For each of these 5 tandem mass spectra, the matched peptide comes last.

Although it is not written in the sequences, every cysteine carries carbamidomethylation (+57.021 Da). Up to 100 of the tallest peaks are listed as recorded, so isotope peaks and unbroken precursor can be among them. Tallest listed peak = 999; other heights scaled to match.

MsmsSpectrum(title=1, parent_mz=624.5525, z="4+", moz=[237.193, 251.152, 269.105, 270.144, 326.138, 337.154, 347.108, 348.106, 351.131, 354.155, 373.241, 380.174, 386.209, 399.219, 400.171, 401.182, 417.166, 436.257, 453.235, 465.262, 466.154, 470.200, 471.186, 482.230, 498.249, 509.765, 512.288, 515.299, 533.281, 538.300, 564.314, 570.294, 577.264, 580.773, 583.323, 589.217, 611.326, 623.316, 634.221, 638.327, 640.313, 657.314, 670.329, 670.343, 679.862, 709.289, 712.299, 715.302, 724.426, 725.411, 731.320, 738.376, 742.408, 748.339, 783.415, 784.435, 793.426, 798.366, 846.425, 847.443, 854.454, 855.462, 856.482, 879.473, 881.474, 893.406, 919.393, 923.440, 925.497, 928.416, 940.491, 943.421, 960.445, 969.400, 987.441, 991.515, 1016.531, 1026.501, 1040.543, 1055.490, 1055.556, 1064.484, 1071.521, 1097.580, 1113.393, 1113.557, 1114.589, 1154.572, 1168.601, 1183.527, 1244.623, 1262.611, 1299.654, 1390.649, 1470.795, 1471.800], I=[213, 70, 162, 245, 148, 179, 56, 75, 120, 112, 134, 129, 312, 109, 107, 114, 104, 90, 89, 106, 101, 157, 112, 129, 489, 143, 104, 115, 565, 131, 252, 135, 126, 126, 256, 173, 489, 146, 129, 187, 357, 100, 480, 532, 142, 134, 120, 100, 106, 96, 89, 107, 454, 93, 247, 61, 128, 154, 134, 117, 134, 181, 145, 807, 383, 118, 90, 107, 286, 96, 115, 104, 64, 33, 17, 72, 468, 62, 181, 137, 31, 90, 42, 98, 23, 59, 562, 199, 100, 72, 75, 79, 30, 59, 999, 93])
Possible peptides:
1) FHVNLLCGEEQGADAALHFNPR - almost certain
Fragment annotation:
386.21,y3
533.28,y4
670.34,y5
783.42,y6
854.45,y7
925.50,y8
1040.54,y9
1168.60,y11
498.25,b4
611.33,b5
724.43,b6
1055.49,b19++
640.31,y12-NH3++
923.44,b8-H2O

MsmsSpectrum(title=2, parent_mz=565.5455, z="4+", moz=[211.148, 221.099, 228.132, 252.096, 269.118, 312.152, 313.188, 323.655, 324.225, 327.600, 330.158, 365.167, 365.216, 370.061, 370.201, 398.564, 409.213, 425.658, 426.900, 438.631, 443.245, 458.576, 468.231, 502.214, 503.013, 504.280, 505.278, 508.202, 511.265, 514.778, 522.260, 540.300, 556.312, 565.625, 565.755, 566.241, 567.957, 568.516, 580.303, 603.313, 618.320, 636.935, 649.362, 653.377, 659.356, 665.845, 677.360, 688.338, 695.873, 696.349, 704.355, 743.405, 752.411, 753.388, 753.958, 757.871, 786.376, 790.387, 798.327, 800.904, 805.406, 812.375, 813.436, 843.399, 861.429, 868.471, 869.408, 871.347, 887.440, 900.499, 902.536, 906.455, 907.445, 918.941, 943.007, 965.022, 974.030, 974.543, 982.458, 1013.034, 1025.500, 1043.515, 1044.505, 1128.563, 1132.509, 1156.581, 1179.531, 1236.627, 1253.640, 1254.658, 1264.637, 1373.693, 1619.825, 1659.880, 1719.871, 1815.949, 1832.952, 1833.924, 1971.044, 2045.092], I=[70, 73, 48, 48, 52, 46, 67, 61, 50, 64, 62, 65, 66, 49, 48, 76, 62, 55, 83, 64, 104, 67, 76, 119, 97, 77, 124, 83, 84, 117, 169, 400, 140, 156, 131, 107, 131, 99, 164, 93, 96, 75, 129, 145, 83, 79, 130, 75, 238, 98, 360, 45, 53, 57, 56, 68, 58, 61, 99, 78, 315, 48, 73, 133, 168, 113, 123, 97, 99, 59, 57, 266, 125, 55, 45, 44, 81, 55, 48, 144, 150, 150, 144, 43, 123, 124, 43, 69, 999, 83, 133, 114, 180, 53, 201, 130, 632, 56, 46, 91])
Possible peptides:
1) SEPILTDIHPLHTTAESLER - almost certain
Fragment annotation:
504.28,y4
704.36,y6
805.41,y7
906.46,y8
1043.52,y9
522.26,y9++
1156.58,y10
1253.64,y11
752.41,y13++
1719.87,y15
1832.95,y16
649.36,y17+++
540.30,b5
677.36,b12++
1025.50,y9-H2O
1236.63,y11-NH3
618.32,y11-H2O++
1373.69,y12-NH3
743.41,y13-H2O++
800.90,y14-H2O++
1815.95,y16-NH3
965.02,y17-NH3++
1013.03,y18-H2O++
409.21,b4-H2O

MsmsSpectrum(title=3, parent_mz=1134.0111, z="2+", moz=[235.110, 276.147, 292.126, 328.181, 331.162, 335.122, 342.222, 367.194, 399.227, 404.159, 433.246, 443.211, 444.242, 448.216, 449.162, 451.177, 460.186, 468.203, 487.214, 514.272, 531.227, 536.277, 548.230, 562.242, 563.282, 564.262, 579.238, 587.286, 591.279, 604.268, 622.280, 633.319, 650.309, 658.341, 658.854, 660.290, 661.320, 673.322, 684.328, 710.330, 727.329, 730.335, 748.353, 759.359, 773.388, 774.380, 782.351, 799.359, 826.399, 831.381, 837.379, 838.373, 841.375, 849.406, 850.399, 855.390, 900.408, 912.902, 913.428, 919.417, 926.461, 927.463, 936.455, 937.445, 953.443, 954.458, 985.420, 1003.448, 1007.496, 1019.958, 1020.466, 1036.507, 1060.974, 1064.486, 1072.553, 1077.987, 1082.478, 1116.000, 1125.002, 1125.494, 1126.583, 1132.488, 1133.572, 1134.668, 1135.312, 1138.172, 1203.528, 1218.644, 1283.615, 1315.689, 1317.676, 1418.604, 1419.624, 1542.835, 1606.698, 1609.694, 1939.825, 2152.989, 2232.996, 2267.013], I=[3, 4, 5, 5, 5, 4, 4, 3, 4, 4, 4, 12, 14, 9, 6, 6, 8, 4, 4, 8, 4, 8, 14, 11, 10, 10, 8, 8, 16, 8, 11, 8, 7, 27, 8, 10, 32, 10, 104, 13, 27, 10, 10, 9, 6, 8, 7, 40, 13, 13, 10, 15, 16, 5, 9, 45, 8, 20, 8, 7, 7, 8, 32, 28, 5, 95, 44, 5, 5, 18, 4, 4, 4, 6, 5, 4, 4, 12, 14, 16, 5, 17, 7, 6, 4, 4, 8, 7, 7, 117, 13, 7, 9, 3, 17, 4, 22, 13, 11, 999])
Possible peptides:
1) DLVDFASTSQAFGEDPSSHEK - highly likely
Fragment annotation:
587.29,y5
684.33,y6
799.36,y7
985.42,y9
1203.53,y11
1418.60,y13
1606.70,y15
912.90,y17++
1939.83,y18
1019.96,y19++
328.18,b3
443.21,b4
661.32,b6
748.35,b7
849.41,b8
1064.49,b10
1060.97,b20++
730.34,b7-H2O
831.38,b8-H2O
633.32,a6
1125.00,parent-H2O++
2267.01,parent
1020.47,y19++ isotope
1125.49,parent-H2O++ isotope

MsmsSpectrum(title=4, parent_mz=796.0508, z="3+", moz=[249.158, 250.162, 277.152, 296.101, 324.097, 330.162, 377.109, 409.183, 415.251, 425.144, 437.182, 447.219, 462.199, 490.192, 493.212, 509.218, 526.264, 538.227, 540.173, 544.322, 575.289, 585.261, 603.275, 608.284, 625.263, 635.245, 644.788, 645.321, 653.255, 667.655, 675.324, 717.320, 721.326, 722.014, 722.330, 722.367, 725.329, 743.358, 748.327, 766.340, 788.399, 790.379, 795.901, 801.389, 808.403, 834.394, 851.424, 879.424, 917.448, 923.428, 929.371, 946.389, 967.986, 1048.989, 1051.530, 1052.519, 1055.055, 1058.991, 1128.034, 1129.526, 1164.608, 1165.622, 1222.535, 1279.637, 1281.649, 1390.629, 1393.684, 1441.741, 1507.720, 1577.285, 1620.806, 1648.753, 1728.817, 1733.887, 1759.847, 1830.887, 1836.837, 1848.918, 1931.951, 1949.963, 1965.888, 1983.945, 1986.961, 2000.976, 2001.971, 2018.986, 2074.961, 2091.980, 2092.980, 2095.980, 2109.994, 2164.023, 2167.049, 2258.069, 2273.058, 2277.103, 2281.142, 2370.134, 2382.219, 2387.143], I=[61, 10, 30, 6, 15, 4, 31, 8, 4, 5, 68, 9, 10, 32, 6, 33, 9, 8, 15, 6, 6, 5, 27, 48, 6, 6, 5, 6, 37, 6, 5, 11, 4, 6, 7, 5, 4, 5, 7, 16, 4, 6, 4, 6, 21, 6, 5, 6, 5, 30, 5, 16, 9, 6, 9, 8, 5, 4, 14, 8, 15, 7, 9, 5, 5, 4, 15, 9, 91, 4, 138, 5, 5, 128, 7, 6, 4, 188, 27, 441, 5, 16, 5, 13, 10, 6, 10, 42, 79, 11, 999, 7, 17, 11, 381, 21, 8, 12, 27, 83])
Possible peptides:
1) IYCTDLLNNDLKDSIVCAMK - almost certain
Fragment annotation:
509.22,y4
608.28,y5
808.40,y7
923.43,y8
1051.53,y9
526.26,y9++
1164.61,y10
1279.64,y11
1393.68,y12
1507.72,y13
1620.81,y14
1733.89,y15
1848.92,y16
1949.96,y17
2109.99,y18
2273.06,y19
277.15,b2
437.18,b3
538.23,b4
653.26,b5
766.34,b6
879.42,b7
1222.54,b10
1830.89,y16-H2O
1931.95,y17-H2O
2092.98,y18-NH3
1128.03,y19-H2O++
635.25,b5-H2O
748.33,b6-H2O
1648.75,b14-NH3
2091.98,b18-NH3
249.16,a2
625.26,a5
790.38,parent-NH3+++
330.16,int TDL
377.11,int CTD
490.19,int CTDL
540.17,int YCTD
250.16,a2 isotope
1165.62,y10 isotope

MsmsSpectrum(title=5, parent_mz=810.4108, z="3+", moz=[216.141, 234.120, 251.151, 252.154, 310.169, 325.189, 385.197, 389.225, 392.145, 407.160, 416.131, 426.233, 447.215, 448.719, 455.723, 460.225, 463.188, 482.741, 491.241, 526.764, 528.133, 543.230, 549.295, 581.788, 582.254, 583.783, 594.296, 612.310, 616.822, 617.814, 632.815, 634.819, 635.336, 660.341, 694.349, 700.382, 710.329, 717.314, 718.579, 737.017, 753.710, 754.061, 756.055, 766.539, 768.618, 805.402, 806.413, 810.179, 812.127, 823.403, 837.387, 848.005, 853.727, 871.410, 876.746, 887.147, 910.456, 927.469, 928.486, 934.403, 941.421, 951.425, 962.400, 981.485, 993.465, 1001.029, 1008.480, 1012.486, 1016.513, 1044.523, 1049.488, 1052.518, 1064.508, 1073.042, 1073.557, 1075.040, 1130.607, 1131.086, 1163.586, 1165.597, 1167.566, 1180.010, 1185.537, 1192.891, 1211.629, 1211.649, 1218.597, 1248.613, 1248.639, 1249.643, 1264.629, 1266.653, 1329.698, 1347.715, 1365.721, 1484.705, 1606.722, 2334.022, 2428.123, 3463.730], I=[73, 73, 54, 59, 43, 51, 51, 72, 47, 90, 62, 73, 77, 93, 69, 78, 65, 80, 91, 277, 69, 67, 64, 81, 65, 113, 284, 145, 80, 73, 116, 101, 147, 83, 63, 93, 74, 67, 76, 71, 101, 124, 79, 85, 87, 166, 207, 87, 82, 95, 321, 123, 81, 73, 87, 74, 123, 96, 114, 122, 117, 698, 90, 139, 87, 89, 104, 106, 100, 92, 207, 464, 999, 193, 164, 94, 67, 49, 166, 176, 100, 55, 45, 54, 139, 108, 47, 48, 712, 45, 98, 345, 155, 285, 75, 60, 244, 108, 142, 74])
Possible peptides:
1) LHPM(ox)SQLSAAITVLNNESNFAR - almost certain
Fragment annotation:
594.30,y5
837.39,y7
951.43,y8
1064.51,y9
1163.59,y10
1264.63,y11
632.82,y11++
251.15,b2
710.33,b6
823.40,b7
910.46,b8
455.72,b8++
981.49,b9
491.24,b9++
1052.52,b10
526.76,b10++
1165.60,b11
1266.65,b12
1365.72,b13
934.40,y8-NH3
805.40,b7-H2O
447.22,b8-NH3++
482.74,b9-NH3++
1248.64,b12-H2O
1347.72,b13-H2O
1249.64,b12-H2O isotope

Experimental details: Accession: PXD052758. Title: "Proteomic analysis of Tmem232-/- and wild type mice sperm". organism=Mus musculus. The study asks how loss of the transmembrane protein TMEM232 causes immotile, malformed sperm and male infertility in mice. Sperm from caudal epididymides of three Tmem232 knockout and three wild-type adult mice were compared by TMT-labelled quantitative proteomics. Proteins were digested with trypsin. MS instrument: timsTOF Pro. Note that fragments of known charge are reported as if singly charged.